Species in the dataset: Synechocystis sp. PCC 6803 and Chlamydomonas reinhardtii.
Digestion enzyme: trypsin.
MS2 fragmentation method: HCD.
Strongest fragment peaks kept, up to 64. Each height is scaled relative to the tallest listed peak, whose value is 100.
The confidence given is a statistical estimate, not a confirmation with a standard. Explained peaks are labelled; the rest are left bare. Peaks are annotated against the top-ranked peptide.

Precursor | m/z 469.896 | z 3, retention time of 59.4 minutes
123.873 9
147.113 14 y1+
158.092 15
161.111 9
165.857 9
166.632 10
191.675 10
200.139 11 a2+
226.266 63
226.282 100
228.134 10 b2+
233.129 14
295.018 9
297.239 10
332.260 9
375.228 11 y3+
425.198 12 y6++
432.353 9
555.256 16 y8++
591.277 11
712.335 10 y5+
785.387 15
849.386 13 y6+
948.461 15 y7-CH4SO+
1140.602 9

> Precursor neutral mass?
1406.666 Da; that is (m/z − 1.00728) times 3.

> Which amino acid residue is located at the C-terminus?
Lysine (K)

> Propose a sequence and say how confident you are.
LNAPYHW[+3.9949]M[+15.9949]LDK
Estimated confidence: strong, 90%